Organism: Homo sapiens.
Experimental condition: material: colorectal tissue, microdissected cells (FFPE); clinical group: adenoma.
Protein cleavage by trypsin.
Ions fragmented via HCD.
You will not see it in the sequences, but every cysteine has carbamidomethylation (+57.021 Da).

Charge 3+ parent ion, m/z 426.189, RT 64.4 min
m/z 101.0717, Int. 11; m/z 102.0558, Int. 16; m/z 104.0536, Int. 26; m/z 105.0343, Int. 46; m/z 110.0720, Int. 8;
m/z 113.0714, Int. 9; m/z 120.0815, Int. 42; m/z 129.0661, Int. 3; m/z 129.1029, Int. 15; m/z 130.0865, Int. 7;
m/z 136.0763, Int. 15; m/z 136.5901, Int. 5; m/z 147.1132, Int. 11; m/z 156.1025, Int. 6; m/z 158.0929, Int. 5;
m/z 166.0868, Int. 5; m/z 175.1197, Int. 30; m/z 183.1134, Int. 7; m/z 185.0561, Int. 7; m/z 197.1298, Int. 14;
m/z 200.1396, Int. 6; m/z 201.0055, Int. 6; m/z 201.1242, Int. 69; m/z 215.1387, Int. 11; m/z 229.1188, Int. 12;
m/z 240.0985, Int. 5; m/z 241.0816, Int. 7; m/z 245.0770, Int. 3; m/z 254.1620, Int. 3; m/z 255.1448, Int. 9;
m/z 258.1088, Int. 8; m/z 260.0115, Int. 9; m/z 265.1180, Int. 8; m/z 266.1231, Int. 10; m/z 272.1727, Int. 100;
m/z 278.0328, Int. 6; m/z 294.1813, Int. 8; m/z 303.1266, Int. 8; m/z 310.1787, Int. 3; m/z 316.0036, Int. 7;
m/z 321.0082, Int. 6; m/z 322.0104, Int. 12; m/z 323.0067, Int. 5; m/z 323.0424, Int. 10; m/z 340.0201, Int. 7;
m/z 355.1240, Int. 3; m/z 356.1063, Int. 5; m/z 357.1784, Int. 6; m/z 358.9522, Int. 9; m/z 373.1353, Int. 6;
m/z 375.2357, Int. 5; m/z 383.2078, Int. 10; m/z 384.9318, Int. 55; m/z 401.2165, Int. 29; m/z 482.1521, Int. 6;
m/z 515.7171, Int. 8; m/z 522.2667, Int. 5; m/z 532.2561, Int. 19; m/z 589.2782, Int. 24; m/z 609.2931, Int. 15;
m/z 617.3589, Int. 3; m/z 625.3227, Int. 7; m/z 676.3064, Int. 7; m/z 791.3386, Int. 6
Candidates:
1) DIQEDSGMEPR, probability 99%
Mods: none; Calculated monoisotopic mass: 1275.5401 Da; Bond coverage: 9 of 10; Taxon: Homo sapiens; Precursor neutral mass: 1275.545 Da; Order not shown by the fragments: D1-I2
Labelled peaks:
ion	m/z
y1	175.12
y2	272.17
y2^2	136.59
y3	401.22
y4	532.26
y5	589.28
y6	676.31
y7	791.34
b2	229.12
b3	357.18
y1-NH3	158.09
y2-H2O	254.16
y2-NH3	255.14
y3-H2O	383.21
y9-H2O^2	515.72
a2	201.12
internal QE-H2O	240.10
internal ED	245.08
internal QE	258.11
internal QED-H2O	355.12
internal QED	373.14
immonium Q	101.07
immonium E	102.06
immonium M	104.05